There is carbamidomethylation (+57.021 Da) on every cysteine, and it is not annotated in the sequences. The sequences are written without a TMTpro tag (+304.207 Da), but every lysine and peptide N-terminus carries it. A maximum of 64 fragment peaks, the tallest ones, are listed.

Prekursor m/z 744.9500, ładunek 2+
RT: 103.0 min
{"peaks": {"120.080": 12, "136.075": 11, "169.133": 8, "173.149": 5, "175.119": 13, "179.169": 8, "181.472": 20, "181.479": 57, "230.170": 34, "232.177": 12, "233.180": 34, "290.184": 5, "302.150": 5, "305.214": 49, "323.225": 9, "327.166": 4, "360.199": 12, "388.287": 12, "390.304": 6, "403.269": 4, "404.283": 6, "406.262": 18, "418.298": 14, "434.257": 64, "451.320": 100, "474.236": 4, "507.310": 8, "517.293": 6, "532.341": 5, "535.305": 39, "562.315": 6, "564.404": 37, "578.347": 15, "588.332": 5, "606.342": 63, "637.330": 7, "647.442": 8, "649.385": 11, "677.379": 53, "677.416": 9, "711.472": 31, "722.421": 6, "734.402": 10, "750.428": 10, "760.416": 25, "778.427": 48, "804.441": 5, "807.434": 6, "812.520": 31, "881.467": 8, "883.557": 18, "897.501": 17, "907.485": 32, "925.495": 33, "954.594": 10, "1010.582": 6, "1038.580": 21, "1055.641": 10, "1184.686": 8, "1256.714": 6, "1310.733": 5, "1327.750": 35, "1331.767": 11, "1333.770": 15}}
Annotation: 451.320 y1, 564.404 y2, 711.472 y3, 812.520 y4, 883.557 y5, 954.594 y6, 1055.641 y7, 434.257 b1, 535.305 b2, 606.342 b3, 677.379 b4, 778.427 b5, 925.495 b6, 1038.580 b7, 517.293 b2-H2O, 588.332 b3-H2O, 760.416 b5-H2O, 907.485 b6-H2O, 406.262 a1, 507.310 a2, 578.347 a3, 649.385 a4, 750.428 a5, 897.501 a6, 1010.582 a7, 120.080 imm(F), 305.214 whole tag
Interpretation: ETAATFLK
Certainty: 0.99
Modifications: only the fixed ones; Formula: C56[13C]14H115N11[15N]4O19; Calculated monoisotopic mass: 1487.8845 Da; Precursor mass error: +0.7 ppm; Bond coverage: 7 of 7; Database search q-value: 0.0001; Observed mass: 1487.885 Da

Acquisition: Organisms in this study: Homo sapiens and Mus musculus. Sample conditions: run type: fraction series; material: hippocampus; tmt channels: wild type and Crbn knockout mice (4 each); fraction: 14. Peptides were generated by digestion with trypsin. Instrument: Orbitrap Eclipse (fragmentation by HCD).